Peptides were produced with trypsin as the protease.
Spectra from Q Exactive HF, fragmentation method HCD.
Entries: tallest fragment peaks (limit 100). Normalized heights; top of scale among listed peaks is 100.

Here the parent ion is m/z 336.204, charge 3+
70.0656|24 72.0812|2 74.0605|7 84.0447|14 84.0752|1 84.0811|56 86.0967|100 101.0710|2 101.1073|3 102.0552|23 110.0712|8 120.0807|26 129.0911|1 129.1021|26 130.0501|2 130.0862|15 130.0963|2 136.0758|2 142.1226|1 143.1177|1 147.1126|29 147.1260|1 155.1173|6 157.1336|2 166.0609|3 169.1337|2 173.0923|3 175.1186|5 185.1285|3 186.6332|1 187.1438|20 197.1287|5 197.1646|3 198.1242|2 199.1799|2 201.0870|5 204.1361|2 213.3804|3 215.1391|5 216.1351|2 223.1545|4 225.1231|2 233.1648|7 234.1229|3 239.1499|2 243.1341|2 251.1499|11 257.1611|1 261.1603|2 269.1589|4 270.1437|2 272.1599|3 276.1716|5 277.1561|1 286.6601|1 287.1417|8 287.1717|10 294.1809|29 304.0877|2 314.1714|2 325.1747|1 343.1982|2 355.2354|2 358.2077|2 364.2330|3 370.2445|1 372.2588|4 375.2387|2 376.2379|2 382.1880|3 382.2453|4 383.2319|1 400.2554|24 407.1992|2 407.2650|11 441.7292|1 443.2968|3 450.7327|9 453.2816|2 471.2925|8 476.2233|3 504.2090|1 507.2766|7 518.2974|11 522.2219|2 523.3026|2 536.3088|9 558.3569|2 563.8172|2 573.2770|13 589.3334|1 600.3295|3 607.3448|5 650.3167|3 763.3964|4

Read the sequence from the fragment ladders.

Precursor neutral mass is 1005.590 Da (m/z 336.204, charge state 3+).

y series, read from the C-terminus, beginning at water plus a proton (19.018):
y1 147.1126: +128.0948 = K
y2 294.1809: +147.0683 = F
y3 407.2650: +113.0841 = L/I
y4 536.3088: +129.0438 = E
y5 607.3448: +71.0360 = A
Subtract the last y ion from the whole peptide (MH+): 399.25 = an unresolved gap

b-ion series, N-terminus onward, starting at 1.007 (a proton):
b2 216.1351: +215.1278 = a gap (could be K + S, in either order)
b3 287.1717: +71.0366 = A
b4 400.2554: +113.0837 = L/I
b5 471.2925: +71.0371 = A
b6 600.3295: +129.0370 = E
(MH+ - H2O) less the final b ion: 388.26 = an unresolved gap

Together the steps give <gap 215.1278>ALAELFK, with each open stretch written as its mass. Any L could be I.

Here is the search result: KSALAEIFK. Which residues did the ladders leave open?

KS accounts for the 215.1278 gap (calc. 215.127).
Calculated mass 1005.586 Da; observed 1005.590 Da.

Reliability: 99%
Assigned peaks:
mz,ion
147.11,y1
74.06,y1(2+)
294.18,y2
407.27,y3
204.14,y3(2+)
536.31,y4
607.34,y5
216.14,b2
287.17,b3
400.26,b4
471.29,b5
600.33,b6
129.10,y1-H2O
130.09,y1-NH3
276.17,y2-H2O
277.16,y2-NH3
518.30,y4-H2O
589.33,y5-H2O
198.12,b2-H2O
269.16,b3-H2O
270.14,b3-NH3
382.25,b4-H2O
383.23,b4-NH3
453.28,b5-H2O
101.11,a1
372.26,a4
443.30,a5
157.13,int. AL-CO
173.09,int. AE-CO
185.13,int. AL
201.09,int. AE
225.12,int. EI-H2O
233.16,int. IF-CO
243.13,int. EI
261.16,int. IF
272.16,int. SAL
314.17,int. LAE
343.20,int. SALA
84.04,imm E-H2O
84.08,imm K-NH3
86.10,imm L/I
102.06,imm E
120.08,imm F
Further peaks fit a co-eluting peptide: ITLLHLKDMEK (4+, m/z 335.95): b2 215.14, y3 407.20, y4 522.22, y5 650.32, y6 763.40